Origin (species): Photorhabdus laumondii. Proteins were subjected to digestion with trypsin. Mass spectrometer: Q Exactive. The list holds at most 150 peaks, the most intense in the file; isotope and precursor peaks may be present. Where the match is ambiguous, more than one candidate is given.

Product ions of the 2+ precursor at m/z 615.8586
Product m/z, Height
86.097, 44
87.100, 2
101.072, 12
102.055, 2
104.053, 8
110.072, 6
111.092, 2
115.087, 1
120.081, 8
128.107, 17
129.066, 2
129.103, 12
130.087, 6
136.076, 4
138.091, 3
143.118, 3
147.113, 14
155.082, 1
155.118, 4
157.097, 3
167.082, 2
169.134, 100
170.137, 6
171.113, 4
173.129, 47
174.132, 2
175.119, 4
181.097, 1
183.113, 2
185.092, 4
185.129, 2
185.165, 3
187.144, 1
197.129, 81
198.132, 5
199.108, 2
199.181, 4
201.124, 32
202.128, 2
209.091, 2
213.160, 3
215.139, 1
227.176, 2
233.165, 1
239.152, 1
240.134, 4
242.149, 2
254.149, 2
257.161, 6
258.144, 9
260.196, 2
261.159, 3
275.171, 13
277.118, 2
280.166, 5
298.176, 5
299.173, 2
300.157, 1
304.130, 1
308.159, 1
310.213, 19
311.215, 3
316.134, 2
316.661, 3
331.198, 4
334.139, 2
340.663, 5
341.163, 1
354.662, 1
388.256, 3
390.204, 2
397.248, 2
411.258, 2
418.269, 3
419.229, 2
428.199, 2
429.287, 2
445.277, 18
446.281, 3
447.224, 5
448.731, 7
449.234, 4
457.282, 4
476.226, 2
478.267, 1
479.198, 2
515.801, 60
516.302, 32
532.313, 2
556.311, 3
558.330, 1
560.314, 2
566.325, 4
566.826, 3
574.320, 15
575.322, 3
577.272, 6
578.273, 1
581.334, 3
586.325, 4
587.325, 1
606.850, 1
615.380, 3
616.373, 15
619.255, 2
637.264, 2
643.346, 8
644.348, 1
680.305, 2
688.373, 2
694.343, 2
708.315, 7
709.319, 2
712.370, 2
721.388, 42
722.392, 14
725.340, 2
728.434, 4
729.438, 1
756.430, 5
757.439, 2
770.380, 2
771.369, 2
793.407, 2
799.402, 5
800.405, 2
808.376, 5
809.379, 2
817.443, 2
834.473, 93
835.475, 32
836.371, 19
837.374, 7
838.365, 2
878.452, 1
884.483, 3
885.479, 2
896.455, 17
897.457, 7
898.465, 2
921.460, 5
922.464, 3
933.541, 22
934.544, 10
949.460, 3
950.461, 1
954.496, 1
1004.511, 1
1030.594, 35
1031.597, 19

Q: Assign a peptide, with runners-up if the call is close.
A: VTPVLFEGIQK
Confidence: 99%

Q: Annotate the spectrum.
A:
Imm-L/I: 86.097
Imm-L/I iso1: 87.100
Imm-Q: 101.072
Imm-E: 102.055
Imm-F: 120.081
y(1)-H2O: 129.103
y(1)-NH3: 130.087
GI-CO internal: 143.118
y(1): 147.113
PV-CO internal: 169.134
PV-CO internal iso1: 170.137
GI internal: 171.113
a(2): 173.129
a(2) iso1: 174.132
TP-H2O internal: 181.097
b(2)-H2O: 183.113
VL-CO internal: 185.165
PV internal: 197.129
PV internal iso1: 198.132
TP internal: 199.108
b(2): 201.124
b(2) iso1: 202.128
VL internal: 213.160
LF-CO internal: 233.165
IQ internal: 242.149
y(2)-H2O: 257.161
y(2)-NH3: 258.144
LF internal: 261.159
y(2): 275.171
FE internal: 277.118
b(3)-H2O: 280.166
b(3): 298.176
GIQ internal: 299.173
EGI internal: 300.157
PVL internal: 310.213
PVL internal iso1: 311.215
FEG-H2O internal: 316.134
FEG internal: 334.139
y(3): 388.256
LFE internal: 390.204
b(4): 397.248
TPVL internal: 411.258
y(4): 445.277
y(4) iso1: 446.281
LFEG internal: 447.224
PVLF internal: 457.282
y(9)^2: 515.801
y(9)^2 iso1: 516.302
y(5)-H2O: 556.311
y(10)^2: 566.325
y(10)^2 iso1: 566.826
y(5): 574.320
y(5) iso1: 575.322
PVLFE internal: 586.325
PVLFE internal iso1: 587.325
precursor-H2O^2: 606.850
PVLFEG internal: 643.346
PVLFEG internal iso1: 644.348
y(6): 721.388
y(6) iso1: 722.392
y(7)-NH3: 817.443
y(7): 834.473
y(7) iso1: 835.475
y(8): 933.541
y(8) iso1: 934.544
y(9): 1030.594
y(9) iso1: 1031.597

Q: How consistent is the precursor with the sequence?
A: The computed m/z is 615.8583; the error is therefore +0.5 ppm.

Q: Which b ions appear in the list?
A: b2, b3 and b4.